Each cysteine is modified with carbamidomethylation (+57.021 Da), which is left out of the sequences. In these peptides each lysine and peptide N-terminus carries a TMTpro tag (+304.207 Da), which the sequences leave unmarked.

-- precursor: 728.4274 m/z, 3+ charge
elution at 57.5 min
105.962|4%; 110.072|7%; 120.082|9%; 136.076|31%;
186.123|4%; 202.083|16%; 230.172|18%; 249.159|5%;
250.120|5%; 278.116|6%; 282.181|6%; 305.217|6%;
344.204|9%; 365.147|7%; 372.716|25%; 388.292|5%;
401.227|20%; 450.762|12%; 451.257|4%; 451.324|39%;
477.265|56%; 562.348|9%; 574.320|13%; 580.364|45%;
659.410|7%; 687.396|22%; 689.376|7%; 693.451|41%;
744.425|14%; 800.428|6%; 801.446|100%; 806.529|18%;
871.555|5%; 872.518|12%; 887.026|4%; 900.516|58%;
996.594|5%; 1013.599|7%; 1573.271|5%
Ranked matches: {"GDPLGGVISNYLLEK": "almost certain, 99%"}
Mass error: +5.0 ppm | Matched intensity: 75% | Cleavages seen: 11 of 14 | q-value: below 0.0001 | Protein: Unconventional myosin-Ib (Myo1b, P46735) | Protein positions: 178-192 | Species: Mus musculus | Measured neutral mass: 2182.260 Da
Ion assignments: y1 at 451.32, y2 at 580.36, y3 at 693.45, y4 at 806.53, b2 at 477.27, b3 at 574.32, b4 at 687.40, b5 at 744.43, b6 at 801.45, b7 at 900.52, b8 at 1013.60, a4 at 659.41, a7 at 872.52, int. SN at 202.08, int. NY-CO at 250.12, int. NY at 278.12, int. SNY at 365.15, imm. Y at 136.08, intact tag at 305.22

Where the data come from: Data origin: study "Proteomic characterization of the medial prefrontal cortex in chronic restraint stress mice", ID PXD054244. The sample is from Mus musculus. Medial prefrontal cortex lysed in SDS buffer with protease inhibitors, reduced with DTT, alkylated with iodoacetamide, acetone precipitated, digested, TMT labelled; LC-MS/MS on Orbitrap Fusion Lumos. Recorded for this sample: material: medial prefrontal cortex. For digestion, trypsin was used. Note that the instrument was Orbitrap Fusion Lumos.